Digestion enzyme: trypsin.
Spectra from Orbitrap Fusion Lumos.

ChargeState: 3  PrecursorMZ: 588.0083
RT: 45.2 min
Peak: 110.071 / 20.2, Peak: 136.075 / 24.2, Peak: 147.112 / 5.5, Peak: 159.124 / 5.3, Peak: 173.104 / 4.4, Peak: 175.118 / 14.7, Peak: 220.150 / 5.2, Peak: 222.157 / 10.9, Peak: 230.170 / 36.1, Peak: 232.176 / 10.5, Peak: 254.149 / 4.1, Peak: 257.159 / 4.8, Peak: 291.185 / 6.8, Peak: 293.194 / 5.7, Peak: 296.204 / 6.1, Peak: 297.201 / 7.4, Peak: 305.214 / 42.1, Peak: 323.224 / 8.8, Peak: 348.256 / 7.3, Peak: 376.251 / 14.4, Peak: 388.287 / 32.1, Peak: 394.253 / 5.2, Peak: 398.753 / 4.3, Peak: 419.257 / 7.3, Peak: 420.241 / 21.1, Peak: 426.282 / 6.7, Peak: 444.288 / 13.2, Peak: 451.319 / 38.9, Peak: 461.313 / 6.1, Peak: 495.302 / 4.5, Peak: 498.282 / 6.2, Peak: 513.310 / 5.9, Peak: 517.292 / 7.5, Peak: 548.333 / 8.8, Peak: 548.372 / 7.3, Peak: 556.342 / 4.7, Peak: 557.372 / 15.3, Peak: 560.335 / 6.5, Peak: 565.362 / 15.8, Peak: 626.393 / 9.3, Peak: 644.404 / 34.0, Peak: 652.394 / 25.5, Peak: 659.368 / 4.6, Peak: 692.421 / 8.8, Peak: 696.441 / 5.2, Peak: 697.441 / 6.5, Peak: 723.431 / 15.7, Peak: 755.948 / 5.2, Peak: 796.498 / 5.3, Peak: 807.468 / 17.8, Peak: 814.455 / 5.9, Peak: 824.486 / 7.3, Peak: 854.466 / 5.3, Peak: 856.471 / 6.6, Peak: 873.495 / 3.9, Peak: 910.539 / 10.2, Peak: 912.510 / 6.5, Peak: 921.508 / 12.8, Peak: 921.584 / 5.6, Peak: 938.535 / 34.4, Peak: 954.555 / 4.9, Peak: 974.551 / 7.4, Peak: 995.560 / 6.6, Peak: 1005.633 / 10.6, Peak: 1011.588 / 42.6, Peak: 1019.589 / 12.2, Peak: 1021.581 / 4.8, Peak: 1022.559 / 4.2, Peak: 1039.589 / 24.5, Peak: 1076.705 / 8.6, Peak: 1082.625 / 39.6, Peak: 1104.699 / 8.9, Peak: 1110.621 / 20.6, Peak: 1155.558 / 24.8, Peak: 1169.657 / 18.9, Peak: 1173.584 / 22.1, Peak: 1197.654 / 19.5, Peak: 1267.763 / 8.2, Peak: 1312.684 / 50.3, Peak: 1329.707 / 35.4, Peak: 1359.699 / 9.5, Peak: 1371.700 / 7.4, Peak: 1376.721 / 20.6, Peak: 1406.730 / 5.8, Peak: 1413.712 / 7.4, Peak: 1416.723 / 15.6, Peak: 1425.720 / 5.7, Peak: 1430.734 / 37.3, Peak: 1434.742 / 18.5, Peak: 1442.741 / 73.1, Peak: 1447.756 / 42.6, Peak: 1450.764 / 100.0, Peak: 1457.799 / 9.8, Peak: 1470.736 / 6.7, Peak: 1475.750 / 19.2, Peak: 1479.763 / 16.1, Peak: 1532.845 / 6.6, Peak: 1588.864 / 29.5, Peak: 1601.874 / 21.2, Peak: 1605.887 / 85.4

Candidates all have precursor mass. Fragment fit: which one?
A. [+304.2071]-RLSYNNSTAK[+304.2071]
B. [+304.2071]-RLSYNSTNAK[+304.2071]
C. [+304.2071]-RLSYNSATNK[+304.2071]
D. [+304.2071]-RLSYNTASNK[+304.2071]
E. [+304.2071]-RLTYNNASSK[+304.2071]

D, namely [+304.2071]-RLSYNTASNK[+304.2071]. Ion matches (b and y): 4 for A, 4 for B, 6 for C, 10 for D and 2 for E.

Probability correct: 99%
Assigned peaks: {"136.075": "immonium Y", "305.214": "intact tag", "451.319": "y1", "461.313": "b1", "548.333": "y2-NH3", "557.372": "b2-NH3", "565.362": "y2", "644.404": "b3-NH3", "652.394": "y3", "723.431": "y4", "796.498": "a4", "807.468": "b4-NH3", "824.486": "b4", "910.539": "a5", "921.508": "b5-NH3", "938.535": "b5", "1011.588": "a6", "1021.581": "b6-H2O", "1022.559": "b6-NH3", "1039.589": "b6", "1082.625": "a7", "1110.621": "b7", "1169.657": "a8", "1197.654": "b8"}